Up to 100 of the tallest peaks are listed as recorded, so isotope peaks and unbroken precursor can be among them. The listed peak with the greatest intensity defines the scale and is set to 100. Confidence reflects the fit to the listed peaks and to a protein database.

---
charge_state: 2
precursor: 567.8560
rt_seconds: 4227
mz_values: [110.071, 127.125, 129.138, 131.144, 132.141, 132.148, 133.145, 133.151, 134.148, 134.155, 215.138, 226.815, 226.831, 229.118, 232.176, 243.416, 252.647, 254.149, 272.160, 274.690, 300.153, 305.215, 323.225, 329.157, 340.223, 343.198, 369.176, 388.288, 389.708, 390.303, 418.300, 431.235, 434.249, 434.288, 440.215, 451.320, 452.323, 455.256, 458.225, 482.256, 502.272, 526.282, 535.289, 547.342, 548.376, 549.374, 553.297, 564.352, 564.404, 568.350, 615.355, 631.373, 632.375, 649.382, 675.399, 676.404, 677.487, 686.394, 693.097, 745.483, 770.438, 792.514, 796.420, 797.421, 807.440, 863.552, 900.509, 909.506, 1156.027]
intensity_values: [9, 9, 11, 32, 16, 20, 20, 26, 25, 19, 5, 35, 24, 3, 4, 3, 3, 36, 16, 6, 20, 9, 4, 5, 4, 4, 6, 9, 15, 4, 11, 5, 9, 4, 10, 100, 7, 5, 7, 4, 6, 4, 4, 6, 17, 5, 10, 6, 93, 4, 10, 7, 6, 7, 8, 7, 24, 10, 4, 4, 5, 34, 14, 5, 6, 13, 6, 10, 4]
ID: GTLADILK(+304.21)
Confidence in the match: 0.99
Formula: C45[13C]7H92N10[15N]2O15
Theoretical neutral mass: 1133.6981 Da
Mass error: -0.5 ppm
Intensity explained: 63%
Bonds covered: 5 of 7
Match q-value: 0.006
Order not shown by the fragments: G1-L3
Fragment assignments: y1 = 451.320, y2 = 564.404, b3-H2O = 254.149, y4 = 792.514, reporter ion = 131.144, reporter ion = 133.151, reporter ion = 134.148, y3 = 677.487, internal LAD = 300.153, reporter ion = 132.148, reporter ion = 133.145, reporter ion = 134.155, b3 = 272.160, reporter ion = 132.141, y5 = 863.552, reporter ion = 129.138, b5-H2O = 440.215, b6-H2O = 553.297, reporter ion = 127.125, cleaved tag = 305.215, b5 = 458.225, y1 isotope = 452.323, internal TL = 215.138, b4 = 343.198, y1-NH3 = 434.288, internal DI = 229.118

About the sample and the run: Peptides were produced with trypsin as the protease. Instrument | Orbitrap Fusion Lumos.